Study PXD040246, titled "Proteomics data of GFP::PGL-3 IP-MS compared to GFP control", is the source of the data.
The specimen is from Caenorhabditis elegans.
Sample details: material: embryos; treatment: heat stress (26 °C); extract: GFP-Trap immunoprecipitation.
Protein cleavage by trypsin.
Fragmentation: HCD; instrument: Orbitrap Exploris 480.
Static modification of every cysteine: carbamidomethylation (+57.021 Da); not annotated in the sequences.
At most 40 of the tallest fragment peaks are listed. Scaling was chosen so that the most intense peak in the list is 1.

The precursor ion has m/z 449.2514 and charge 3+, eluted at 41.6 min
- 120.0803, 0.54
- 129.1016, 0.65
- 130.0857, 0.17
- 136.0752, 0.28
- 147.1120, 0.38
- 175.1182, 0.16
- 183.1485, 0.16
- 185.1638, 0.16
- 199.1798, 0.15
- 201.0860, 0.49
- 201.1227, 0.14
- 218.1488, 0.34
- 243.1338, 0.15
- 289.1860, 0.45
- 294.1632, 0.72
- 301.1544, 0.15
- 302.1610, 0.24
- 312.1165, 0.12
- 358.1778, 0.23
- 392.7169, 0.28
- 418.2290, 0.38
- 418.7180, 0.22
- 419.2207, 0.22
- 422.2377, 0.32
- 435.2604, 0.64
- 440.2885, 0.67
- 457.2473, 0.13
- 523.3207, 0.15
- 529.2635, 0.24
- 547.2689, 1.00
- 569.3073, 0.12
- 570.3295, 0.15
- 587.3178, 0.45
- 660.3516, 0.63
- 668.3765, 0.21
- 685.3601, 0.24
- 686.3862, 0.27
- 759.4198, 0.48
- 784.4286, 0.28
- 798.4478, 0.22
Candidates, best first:
  KTPLM[Oxidation]VLEEAAK (0.99)
PTMs: oxidation on M5 | Elemental formula: C59H104N14O19S | Calculated monoisotopic mass: 1344.7323 Da | Matched intensity: 66% | Cleavages seen: 8 of 11 | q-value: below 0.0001 | Precursor neutral mass: 1344.732 Da | Order taken from the database: K1-L4
Matched peaks: 129.10 -> y1-H2O; 130.09 -> y1-NH3; 147.11 -> y1; 201.09 -> internal-EA; 201.12 -> y2-NH3; 218.15 -> y2; 243.13 -> internal-LE; 289.19 -> y3; 294.16 -> b5++; 358.18 -> internal-PLM[Oxidation]; 418.23 -> y4; 440.29 -> b4; 457.25 -> internal-PLM[Oxidation]V; 523.32 -> b5-CH4SO; 529.26 -> y5-H2O; 547.27 -> y5; 569.31 -> b5-H2O; 570.33 -> internal-PLM[Oxidation]VL; 587.32 -> b5; 660.35 -> y6; 668.38 -> b6-H2O; 686.39 -> b6; 759.42 -> y7